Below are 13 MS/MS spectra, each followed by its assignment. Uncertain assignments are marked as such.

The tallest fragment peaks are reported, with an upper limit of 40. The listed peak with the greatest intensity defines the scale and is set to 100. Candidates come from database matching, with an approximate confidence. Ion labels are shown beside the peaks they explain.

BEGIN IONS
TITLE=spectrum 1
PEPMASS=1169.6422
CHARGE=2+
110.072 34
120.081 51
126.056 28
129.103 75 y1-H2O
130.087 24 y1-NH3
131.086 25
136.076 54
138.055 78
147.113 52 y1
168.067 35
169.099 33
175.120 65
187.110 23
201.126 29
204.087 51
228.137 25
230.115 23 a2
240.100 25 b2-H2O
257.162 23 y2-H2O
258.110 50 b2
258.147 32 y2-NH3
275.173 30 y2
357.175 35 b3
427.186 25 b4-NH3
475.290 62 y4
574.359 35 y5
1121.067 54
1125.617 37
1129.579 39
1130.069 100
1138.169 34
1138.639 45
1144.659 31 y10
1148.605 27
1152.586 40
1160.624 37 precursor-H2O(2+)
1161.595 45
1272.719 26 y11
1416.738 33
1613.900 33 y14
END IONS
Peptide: QEVSPALNNLQQTLN[Deamidated]IVTVQK
Probability correct: 0.50
Competing matches: QEVSPALNNLQQ[Deamidated]TLNIVTVQK 0.35

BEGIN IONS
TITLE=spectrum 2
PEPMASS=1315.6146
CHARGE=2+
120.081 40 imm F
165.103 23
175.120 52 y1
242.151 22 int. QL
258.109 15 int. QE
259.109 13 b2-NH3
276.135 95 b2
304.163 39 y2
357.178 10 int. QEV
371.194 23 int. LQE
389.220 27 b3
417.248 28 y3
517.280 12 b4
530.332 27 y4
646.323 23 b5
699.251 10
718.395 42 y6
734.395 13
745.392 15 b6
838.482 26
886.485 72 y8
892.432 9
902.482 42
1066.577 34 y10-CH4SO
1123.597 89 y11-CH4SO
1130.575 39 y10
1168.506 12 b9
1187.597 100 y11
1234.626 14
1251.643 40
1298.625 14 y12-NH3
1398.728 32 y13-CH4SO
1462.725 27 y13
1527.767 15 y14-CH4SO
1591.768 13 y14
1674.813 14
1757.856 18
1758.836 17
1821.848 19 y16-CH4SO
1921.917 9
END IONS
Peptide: FQLQEVMM[Dioxidation]EFQGPM[Oxidation]PAGMLIER
Probability correct: 0.40
Competing matches: FQLQEVM[Dioxidation]MEFQGPM[Oxidation]PAGMLIER 0.30; FQLQEVM[Dioxidation]MEFQGPMPAGM[Oxidation]LIER 0.10

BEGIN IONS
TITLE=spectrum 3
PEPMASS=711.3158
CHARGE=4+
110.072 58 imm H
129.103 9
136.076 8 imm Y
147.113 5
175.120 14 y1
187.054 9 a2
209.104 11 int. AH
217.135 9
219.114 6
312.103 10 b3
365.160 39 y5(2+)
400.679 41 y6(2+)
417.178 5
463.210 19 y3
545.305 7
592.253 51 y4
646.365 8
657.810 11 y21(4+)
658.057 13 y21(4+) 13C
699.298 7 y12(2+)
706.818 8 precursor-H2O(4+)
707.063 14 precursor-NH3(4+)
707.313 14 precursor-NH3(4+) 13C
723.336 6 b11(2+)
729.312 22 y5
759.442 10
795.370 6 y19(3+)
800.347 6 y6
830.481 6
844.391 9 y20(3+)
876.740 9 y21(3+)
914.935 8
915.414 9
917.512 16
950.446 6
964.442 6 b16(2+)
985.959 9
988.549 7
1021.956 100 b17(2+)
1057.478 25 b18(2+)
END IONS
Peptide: C[Pyro-carbamidomethyl]APFYNNRPWRPAEGQDAHEC[Carbamidomethyl]QR
Probability correct: 0.35
Competing matches: none

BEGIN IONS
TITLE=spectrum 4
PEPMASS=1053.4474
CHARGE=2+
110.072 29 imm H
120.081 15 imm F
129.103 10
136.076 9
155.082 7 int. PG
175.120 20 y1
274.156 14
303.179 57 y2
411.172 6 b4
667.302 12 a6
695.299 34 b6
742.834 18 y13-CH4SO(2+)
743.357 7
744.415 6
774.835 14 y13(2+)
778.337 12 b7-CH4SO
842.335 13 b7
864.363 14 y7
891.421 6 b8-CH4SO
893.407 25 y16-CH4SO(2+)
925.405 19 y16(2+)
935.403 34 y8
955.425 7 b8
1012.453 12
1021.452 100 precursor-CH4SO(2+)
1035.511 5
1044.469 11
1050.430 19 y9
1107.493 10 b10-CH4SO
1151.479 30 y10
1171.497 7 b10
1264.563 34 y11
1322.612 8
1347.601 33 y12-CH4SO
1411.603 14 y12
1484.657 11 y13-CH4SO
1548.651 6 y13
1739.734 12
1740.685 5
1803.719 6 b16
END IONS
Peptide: C[Pyro-carbamidomethyl]LPGFHM[Oxidation]LTDAGC[Carbamidomethyl]TQDQR
Probability correct: 0.75
Competing matches: none

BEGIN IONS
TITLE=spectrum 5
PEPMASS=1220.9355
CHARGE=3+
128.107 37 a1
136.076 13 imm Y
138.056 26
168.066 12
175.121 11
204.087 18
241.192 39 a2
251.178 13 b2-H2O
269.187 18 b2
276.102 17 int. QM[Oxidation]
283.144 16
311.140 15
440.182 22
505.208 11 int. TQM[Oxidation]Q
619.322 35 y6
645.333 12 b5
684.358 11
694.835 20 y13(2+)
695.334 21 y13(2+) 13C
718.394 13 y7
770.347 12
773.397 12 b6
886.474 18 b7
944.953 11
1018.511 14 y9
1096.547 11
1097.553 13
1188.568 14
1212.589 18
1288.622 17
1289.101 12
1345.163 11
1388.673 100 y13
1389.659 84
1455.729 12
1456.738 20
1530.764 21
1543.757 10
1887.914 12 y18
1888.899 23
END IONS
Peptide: [Acetyl]-LITQM[Oxidation]QLSLAESEASLGNTNIPASDHYVGPNGFK
Probability correct: 0.35
Competing matches: none

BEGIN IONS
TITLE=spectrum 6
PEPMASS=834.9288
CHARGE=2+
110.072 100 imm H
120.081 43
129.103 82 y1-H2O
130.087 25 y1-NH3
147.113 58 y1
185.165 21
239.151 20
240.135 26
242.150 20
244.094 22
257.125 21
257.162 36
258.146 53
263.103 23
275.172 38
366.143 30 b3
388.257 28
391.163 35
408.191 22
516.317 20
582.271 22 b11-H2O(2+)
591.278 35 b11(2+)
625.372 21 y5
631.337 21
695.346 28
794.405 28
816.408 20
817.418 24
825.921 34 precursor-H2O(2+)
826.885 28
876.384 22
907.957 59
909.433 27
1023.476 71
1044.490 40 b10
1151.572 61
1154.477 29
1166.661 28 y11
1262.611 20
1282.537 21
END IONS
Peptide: [Acetyl]-ADHHATNGVVHLIDK
Probability correct: 0.25
Competing matches: none

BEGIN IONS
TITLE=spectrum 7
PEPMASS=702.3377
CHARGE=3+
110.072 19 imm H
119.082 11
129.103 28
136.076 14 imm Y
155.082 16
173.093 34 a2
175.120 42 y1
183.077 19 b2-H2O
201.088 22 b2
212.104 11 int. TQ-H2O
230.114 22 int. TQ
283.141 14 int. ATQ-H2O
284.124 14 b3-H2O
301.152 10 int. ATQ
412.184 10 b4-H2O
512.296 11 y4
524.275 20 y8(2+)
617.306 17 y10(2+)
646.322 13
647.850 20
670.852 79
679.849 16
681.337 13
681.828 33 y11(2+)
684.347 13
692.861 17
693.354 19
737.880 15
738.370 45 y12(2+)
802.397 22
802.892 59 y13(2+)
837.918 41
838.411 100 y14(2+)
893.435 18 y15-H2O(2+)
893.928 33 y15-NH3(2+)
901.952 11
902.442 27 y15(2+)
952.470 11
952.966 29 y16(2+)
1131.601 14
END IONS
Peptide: EATQAEIEADRSYQ[Deamidated]HSLR
Probability correct: 0.95
Competing matches: none
Formula: C87H137N27O34; Precursor error: +4.3 ppm

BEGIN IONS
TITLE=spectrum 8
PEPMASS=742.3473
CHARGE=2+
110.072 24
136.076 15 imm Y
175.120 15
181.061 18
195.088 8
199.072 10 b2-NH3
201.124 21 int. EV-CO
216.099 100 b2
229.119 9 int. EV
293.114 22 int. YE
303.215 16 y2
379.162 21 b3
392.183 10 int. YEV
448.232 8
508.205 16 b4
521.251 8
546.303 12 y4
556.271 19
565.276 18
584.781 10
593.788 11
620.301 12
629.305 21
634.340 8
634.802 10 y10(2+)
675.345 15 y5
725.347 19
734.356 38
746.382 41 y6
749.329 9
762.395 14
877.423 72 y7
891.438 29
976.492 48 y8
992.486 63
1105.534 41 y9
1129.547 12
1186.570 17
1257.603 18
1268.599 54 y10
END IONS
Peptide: SQYEVMAEQN[Deamidated]RK
Probability correct: 0.85
Competing matches: SQYEVMAEQ[Deamidated]NRK 0.15
Formula: C61H98N18O23S; Precursor error: +1.9 ppm

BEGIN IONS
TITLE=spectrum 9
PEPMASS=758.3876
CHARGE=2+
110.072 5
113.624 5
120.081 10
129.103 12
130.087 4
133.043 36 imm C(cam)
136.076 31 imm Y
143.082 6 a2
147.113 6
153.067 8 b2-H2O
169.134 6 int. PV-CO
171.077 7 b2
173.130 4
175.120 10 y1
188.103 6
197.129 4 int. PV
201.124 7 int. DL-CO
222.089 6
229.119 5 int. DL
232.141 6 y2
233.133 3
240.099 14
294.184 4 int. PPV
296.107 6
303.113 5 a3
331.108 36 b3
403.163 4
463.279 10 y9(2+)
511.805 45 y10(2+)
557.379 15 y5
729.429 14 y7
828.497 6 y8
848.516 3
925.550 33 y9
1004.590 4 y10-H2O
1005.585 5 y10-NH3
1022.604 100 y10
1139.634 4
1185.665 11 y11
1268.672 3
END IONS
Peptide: [Acetyl]-GAC[Carbamidomethyl]YPPVGDLLVGR
Probability correct: 0.85
Competing matches: none
Formula: C67H106N18O20S; Precursor error: +3.6 ppm

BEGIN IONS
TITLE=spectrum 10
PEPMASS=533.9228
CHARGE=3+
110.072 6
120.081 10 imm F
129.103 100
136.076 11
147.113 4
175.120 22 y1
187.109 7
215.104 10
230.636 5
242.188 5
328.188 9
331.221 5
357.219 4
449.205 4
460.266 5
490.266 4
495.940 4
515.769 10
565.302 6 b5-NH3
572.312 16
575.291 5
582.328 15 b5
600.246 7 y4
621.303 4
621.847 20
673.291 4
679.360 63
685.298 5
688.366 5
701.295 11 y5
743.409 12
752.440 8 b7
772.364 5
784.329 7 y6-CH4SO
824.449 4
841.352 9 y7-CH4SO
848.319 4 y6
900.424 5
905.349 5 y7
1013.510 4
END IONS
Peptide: KPLENLGM[Oxidation]TDM[Dioxidation]FR
Probability correct: 0.85
Competing matches: none
Formula: C67H110N18O23S2; Precursor error: +2.1 ppm

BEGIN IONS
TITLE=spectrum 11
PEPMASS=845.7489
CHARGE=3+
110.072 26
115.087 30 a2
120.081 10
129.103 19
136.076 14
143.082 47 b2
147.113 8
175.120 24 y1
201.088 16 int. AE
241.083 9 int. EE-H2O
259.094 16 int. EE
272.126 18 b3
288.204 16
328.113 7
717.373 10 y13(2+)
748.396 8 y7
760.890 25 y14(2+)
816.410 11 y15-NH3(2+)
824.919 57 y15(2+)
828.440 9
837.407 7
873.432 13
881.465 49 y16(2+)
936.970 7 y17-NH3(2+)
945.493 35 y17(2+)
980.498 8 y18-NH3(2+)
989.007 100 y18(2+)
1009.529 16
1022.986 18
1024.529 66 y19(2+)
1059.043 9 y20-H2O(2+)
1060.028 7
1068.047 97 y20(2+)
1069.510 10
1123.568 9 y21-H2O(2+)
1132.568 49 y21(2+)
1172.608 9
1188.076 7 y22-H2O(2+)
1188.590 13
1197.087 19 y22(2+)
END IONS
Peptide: AAEESASQIQSSAQ[Deamidated]RLETQVSASR
Probability correct: 0.85
Competing matches: none
Formula: C101H171N33O43; Precursor error: +1.6 ppm

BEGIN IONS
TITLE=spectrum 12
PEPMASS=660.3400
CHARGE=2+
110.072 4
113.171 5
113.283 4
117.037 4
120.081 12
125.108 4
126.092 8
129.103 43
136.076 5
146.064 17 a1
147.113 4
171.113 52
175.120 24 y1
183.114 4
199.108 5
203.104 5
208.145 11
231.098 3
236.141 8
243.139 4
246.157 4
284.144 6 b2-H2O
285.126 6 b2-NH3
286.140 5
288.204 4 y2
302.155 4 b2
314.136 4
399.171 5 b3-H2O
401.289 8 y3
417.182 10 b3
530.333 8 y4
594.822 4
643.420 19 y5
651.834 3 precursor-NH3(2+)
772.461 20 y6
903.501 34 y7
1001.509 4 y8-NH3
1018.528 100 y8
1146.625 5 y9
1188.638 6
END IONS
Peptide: [Acetyl]-MKDMELELLR
Probability correct: 0.70
Competing matches: MK[Acetyl]DMELELLR 0.15

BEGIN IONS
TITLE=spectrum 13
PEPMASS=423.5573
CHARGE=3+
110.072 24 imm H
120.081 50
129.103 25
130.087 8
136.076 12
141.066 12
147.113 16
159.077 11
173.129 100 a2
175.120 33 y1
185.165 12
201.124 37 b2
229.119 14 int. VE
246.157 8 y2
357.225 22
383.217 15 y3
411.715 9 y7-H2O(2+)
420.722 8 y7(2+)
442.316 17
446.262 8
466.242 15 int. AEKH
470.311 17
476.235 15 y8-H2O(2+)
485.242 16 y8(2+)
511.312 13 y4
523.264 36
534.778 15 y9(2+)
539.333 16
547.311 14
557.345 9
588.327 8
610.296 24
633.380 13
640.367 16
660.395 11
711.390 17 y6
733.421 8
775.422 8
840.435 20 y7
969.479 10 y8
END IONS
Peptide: SLVEEAEKHAR
Probability correct: 0.99
Competing matches: none
Formula: C53H89N17O19; Precursor error: -1.6 ppm

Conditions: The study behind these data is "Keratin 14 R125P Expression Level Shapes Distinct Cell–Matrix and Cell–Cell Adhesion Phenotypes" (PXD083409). Sample origin: Homo sapiens. Protein digestion was performed with trypsin. Spectra from Q Exactive HF.